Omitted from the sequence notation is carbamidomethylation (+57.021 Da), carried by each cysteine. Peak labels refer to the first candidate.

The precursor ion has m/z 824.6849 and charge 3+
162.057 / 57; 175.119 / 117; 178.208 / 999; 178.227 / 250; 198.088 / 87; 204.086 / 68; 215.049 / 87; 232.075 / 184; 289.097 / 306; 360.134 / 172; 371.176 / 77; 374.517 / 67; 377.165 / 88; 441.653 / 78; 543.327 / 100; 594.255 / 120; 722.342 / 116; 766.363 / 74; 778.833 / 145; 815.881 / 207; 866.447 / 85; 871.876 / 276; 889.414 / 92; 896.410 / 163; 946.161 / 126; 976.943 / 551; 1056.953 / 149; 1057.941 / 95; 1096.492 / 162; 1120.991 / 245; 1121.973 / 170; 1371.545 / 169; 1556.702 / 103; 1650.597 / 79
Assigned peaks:
175.119 y1
232.075 b2
289.097 b3
360.134 b4
371.176 CPL internal
594.255 y4
722.342 y5
778.833 y13^2+
871.876 y14^2+
896.410 y7
976.943 y16^2+
1056.953 y17^2+
1096.492 y9
1120.991 y19^2+
1371.545 y11
Plausible peptides:
* ACGACPLWGKCDAESSKCVCR | firm, 99%
Calculated mass: 2471.0273 Da | Error: +2.3 ppm | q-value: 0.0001 | Order taken from the database: A1-C2, P6-L7, G9-K10, C11-D12, A13-E14, C18-C20

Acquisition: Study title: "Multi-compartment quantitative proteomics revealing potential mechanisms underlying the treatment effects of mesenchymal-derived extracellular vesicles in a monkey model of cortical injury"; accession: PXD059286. The sample is from Macaca mulatta. Experimental condition: material: depleted plasma; health: cortical injury of primary motor cortex; time: 14 days after injury (before second infusion). The enzyme used for digestion was trypsin. Instrument and fragmentation method: Orbitrap Fusion Lumos, HCD.